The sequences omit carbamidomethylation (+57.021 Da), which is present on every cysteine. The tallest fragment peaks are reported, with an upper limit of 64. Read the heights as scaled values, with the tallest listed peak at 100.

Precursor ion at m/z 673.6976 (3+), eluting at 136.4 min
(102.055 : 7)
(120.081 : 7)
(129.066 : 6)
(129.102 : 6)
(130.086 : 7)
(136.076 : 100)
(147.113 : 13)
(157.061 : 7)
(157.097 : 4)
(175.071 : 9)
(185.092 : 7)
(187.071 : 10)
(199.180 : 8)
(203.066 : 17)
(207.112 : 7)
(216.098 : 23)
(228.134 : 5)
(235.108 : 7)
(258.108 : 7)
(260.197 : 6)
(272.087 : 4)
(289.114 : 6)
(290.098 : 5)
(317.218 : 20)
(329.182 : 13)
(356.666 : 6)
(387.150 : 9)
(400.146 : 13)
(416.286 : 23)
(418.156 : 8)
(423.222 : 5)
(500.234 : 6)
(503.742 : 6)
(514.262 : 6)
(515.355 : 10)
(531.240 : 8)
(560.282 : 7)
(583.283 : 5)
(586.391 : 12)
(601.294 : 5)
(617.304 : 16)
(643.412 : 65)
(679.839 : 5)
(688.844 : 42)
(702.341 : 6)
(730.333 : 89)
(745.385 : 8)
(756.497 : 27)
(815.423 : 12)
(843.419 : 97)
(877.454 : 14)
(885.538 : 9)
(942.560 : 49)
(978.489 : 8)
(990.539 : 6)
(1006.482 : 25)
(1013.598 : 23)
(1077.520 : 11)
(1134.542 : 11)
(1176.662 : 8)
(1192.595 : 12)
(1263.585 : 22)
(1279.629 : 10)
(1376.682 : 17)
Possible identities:
1. REEVSEIYAGEIGAVVGLK [0.99]
Modified residues: none
Error: +1.3 ppm
Bond coverage: 15 of 18
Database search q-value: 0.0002
Stretches of unproven order: R1-V4
Fragment matches: 102.055 -> Imm-E | 129.066 -> internal-AG | 129.102 -> y(1)-H2O | 130.086 -> y(1)-NH3 | 136.076 -> Imm-Y | 147.113 -> y(1) | 157.097 -> internal-VG | 187.071 -> internal-GE | 207.112 -> internal-YA-CO | 228.134 -> internal-GAV | 235.108 -> internal-YA | 258.108 -> internal-AGE | 260.197 -> y(2) | 317.218 -> y(3) | 356.666 -> b(6)-H2O²⁺ | 416.286 -> y(4) | 503.742 -> b(8)²⁺ | 514.262 -> b(4) | 515.355 -> y(5) | 583.283 -> b(5)-H2O | 586.391 -> y(6) | 601.294 -> b(5) | 643.412 -> y(7) | 688.844 -> b(12)²⁺ | 702.341 -> a(6) | 730.333 -> b(6) | 756.497 -> y(8) | 815.423 -> a(7) | 843.419 -> b(7) | 885.538 -> y(9) | 942.560 -> y(10) | 978.489 -> a(8) | 1006.482 -> b(8) | 1013.598 -> y(11) | 1077.520 -> b(9) | 1134.542 -> b(10) | 1176.662 -> y(12) | 1263.585 -> b(11)

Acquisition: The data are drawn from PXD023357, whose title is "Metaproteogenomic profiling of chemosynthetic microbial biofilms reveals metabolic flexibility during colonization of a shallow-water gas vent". Sample details: organism: microbial mat metagenome (Epsilon- and Gammaproteobacteria); material: filamentous microbial biofilm; setting: shallow-water marine gas vent, about 3 m depth; extract: total protein, Laemmli buffer and urea, in-gel trypsin digest; method: label-free nanoLC-MS/MS, C18, Q Exactive HF, data-dependent acquisition. Protease for the digest: trypsin.